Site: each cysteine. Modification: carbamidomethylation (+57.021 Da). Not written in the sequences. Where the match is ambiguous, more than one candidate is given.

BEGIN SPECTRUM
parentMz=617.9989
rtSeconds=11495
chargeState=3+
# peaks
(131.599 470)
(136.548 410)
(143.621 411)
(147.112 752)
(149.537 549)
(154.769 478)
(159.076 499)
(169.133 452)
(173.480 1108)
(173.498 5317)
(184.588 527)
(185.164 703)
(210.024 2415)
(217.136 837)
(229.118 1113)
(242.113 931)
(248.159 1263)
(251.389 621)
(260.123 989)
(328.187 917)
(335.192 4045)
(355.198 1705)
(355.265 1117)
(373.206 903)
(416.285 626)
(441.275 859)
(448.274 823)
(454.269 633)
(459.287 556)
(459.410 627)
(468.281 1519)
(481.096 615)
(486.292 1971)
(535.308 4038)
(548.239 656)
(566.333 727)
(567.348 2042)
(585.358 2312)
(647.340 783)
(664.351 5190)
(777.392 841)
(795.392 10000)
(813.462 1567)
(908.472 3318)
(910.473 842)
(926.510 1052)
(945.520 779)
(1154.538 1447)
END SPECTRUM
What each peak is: y1 +K (147.112), y2 +T (248.159), y3 +S (335.192), y4 +I (448.274), y5 +S (535.308), y6 +E (664.351), y7 +M (795.392), y8 +L (908.472), y10 +DM (1154.538), b2 +TG (159.076), b3 +T (260.123), b4 +I (373.206), b5 +I (486.292), b6 +V (585.358), b8 +ID (813.462), b3-H2O (242.113), b4-H2O (355.198), b5-H2O (468.281), b6-H2O (567.348), b9-H2O (926.510), internal ID (229.118), internal VID (328.187)
Proposed sequence: TGTIIVIDMLMESISTK
Match probability: 0.99
Other candidates: none
Elemental formula: C80H142N18O27S2
Error: +0.8 ppm
Bonds covered: 15 of 16
From protein: Tyrosine-protein phosphatase non-receptor type 6 (Ptpn6, P29351)
Precursor neutral mass: 1850.975 Da
Order taken from the database: T1-G2

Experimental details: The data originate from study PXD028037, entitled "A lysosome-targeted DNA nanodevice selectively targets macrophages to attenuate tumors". The analysed material came from Mus musculus. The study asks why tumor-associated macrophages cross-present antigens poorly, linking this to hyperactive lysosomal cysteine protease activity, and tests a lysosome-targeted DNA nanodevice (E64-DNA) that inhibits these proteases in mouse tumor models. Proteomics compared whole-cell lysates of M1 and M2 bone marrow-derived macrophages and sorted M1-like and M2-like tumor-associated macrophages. The digesting enzyme was trypsin. Acquired on Orbitrap Fusion Lumos with HCD.